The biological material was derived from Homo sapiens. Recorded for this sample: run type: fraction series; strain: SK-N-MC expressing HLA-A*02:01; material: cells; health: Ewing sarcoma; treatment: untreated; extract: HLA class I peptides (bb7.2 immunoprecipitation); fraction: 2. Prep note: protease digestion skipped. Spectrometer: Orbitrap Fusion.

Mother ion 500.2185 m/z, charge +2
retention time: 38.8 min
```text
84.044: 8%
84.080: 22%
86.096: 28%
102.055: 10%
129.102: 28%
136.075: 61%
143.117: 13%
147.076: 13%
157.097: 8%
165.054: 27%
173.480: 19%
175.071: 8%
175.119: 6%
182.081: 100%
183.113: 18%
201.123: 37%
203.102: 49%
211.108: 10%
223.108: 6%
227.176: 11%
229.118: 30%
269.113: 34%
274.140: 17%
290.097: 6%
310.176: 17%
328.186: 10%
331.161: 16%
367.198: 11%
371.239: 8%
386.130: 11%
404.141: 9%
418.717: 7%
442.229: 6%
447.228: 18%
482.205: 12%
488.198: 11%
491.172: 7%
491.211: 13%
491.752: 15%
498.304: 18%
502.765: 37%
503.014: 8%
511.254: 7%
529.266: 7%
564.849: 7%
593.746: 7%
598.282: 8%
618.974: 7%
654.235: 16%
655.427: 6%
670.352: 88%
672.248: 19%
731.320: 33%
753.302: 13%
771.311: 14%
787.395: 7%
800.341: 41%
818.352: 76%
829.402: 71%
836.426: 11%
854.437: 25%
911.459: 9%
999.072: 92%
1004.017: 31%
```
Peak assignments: 182.08 is y1 +Y; 269.11 is y2 +S; 672.25 is y7; 771.31 is y8 +V; 229.12 is b2 +EV; 328.19 is b3 +V; 442.23 is b5 +GG; 529.27 is b6 +S; 731.32 is b8 +SD; 818.35 is b9 +S; 654.24 is y7-H2O; 753.30 is y8-H2O; 211.11 is b2-H2O; 310.18 is b3-H2O; 367.20 is b4-H2O; 511.25 is b6-H2O; 598.28 is b7-H2O; 800.34 is b9-H2O; 102.06 is a1; 201.12 is a2; 491.21 is p-H2O²⁺; 129.10 is internal VG-CO; 157.10 is internal VG; 175.07 is internal SS; 290.10 is internal SSD; 84.04 is immonium E-H2O; 136.08 is immonium Y
Putative peptide: EVVGGSSDSY
Probability: 99%
Alternatives: none
Modified residues: none | Formula: C41H62N10O19 | Monoisotopic mass: 998.4193 Da | Mass error: +3.2 ppm | Intensity explained: 45% | Bonds covered: 6 of 9 | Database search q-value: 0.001 | From protein: Corneodesmosin (CDSN, Q15517) | Species: Homo sapiens | Order taken from the database: E1-V2, S7-D8
Likely also present: RILDGDPSGA (2+), giving 147.08 is y2; 331.16 is y4; 498.30 is b4; 670.35 is b6; 854.44 is b8; 911.46 is b9